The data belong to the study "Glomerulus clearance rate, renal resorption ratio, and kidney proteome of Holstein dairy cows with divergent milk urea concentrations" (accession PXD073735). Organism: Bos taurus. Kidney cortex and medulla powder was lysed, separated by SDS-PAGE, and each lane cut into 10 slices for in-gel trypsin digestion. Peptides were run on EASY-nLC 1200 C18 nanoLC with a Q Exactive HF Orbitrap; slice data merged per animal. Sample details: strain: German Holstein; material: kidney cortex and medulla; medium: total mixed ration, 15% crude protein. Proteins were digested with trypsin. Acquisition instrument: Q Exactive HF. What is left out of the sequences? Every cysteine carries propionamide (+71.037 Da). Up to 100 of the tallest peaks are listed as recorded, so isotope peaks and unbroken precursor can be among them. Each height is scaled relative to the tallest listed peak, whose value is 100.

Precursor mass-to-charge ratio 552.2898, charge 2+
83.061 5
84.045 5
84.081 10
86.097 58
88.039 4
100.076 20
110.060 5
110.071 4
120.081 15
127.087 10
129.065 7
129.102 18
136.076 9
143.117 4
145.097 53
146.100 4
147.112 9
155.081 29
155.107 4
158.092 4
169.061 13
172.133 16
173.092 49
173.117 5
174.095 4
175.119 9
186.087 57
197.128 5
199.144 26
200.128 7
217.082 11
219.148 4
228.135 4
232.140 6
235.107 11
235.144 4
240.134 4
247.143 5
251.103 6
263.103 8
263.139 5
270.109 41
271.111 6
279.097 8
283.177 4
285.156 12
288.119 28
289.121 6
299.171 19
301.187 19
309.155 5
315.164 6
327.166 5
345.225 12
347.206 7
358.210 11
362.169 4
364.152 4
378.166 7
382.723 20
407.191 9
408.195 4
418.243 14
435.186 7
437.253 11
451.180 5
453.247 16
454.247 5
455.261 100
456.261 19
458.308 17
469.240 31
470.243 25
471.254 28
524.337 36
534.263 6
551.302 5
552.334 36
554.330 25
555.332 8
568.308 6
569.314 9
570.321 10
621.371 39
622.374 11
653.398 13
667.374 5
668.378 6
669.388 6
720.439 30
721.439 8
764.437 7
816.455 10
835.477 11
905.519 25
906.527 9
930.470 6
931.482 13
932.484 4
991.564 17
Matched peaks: nothing assigned
First choice: none found
Precursor neutral mass: 1102.565 Da